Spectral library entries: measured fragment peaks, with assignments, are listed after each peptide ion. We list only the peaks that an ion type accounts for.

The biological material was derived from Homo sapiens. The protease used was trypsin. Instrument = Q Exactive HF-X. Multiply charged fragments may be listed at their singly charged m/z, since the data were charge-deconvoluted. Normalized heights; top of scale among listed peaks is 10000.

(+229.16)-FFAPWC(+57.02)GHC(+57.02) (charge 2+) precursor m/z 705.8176
{110.0713, 9030} (H immonium)
{120.0808, 4593} (F immonium)
{133.0430, 1251} (C(cam) immonium)
{159.0918, 534} (W immonium)
{179.0484, 477} (y1)
{230.1701, 10000} (tag ion)
{316.1075, 1485} (y2)
{349.2435, 635} (a1)
{355.1178, 496} (y3-H2O)
{373.1293, 700} (y3)
{377.2384, 1533} (b1)
{524.3080, 3511} (b2)
{533.1602, 537} (y4)
{567.3496, 822} (a3)
{595.3442, 5221} (b3)
{850.4828, 592} (a5)
{878.4769, 584} (b5)
Probability correct: 99%

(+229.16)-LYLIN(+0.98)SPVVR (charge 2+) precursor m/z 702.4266
{136.0756, 984} (Y immonium)
{158.0924, 447} (y1-NH3)
{175.1189, 2770} (y1)
{230.1700, 10000} (tag ion)
{315.2589, 1054} (a1)
{343.2537, 2094} (b1)
{506.3175, 882} (b2)
{557.3403, 5283} (y5)
{619.4010, 1157} (b3)
{732.4855, 467} (b4)
{847.5123, 1231} (b5)
{934.5452, 435} (b6)
Probability correct: 99%